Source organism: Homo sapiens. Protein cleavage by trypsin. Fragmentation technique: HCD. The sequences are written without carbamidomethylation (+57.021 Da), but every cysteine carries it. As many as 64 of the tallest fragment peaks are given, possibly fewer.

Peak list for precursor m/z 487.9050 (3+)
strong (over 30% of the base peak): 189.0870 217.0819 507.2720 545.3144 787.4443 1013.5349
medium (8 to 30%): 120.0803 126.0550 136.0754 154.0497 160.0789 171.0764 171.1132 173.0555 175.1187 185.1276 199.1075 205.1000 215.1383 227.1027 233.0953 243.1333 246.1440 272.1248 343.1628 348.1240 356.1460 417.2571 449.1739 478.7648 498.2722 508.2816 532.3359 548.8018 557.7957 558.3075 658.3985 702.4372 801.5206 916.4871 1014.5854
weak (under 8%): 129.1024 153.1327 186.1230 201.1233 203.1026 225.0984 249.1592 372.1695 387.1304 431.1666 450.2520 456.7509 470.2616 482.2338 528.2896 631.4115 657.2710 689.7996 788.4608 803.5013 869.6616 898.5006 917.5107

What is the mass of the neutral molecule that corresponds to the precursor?
1460.693 Da [(m/z − 1.00728) × 3].

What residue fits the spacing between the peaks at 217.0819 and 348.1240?
The interval measures 131.0421 and matches methionine (M), residue mass 131.0405.

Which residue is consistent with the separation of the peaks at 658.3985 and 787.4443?
The separation is 129.0458, consistent with glutamate (E) at residue mass 129.0426.

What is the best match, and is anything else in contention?
SEMTPEELQK[GG]R [99%]

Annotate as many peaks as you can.
ion	m/z
y1	175.1187
y2	417.2571
y3	545.3144
y4	658.3985
y5	787.4443
y6	916.4871
y7	1013.5349
y7 2+	507.2720
y8 2+	557.7957
b2	217.0819
b3	348.1240
b4	449.1739
y3-NH3	528.2896
y7-H2O 2+	498.2722
a2	189.0870
precursor-NH3 3+	482.2338
int. TP-CO	171.1132
int. TP	199.1075
int. MT-CO	205.1000
int. EL-CO	215.1383
int. PE	227.1027
int. MT	233.0953
int. EL	243.1333
int. PEE	356.1460
y5 13C	788.4608

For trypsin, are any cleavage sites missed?
No missed sites.